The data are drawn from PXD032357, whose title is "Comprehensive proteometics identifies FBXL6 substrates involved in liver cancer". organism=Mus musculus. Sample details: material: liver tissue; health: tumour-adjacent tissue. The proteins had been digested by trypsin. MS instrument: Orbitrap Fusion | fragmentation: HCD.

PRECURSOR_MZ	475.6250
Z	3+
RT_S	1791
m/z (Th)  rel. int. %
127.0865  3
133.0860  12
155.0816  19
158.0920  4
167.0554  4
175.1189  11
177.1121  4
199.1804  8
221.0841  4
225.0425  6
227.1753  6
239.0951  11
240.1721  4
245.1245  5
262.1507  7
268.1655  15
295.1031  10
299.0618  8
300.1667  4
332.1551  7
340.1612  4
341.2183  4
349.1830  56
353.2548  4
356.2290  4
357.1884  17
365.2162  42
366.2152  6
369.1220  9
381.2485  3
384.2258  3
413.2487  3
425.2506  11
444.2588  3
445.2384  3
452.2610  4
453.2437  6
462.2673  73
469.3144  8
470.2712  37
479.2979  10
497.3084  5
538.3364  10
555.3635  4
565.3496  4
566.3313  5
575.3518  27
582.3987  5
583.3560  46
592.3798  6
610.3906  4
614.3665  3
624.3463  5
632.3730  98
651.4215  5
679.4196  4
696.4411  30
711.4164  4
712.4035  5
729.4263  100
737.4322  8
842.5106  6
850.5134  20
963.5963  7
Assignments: y1 +R (175.1189); y2 +S (262.1507); y3 +S (349.1830); y4 +I (462.2673); y5 +L (575.3518); y6 +G (632.3730); y7 +P (729.4263); y7²⁺ (365.2162); y8 +L (842.5106); b2 +NK[GG] (357.1884); b3 +L (470.2712); b4 +I (583.3560); b5 +L (696.4411); b7 +PG (850.5134); b8 +L (963.5963); y1-NH3 (158.0920); y2-NH3 (245.1245); y3-NH3 (332.1551); y4-H2O (444.2588); y4-NH3 (445.2384); y6-H2O (614.3665); y7-H2O (711.4164); y7-NH3 (712.4035); y8-NH3²⁺ (413.2487); b2-NH3 (340.1612); b3-H2O (452.2610); b3-NH3 (453.2437); b4-H2O (565.3496); b4-NH3 (566.3313); b5-NH3 (679.4196); a4 (555.3635); int. PG-CO (127.0865); int. PG (155.0816); int. LI-CO (199.1804); int. LI (227.1753); int. LPG (268.1655); int. K[GG]L (356.2290); int. ILPG (381.2485); int. K[GG]LI (469.3144); int. K[GG]LIL (582.3987)
Proposed peptide: NK[GG]LILPGLISSR (firm, 99%)
Elemental formula: C63H113N19O18
Calculated mass: 1423.8511 Da
Explained intensity: 82%
Bond coverage: 10 of 11
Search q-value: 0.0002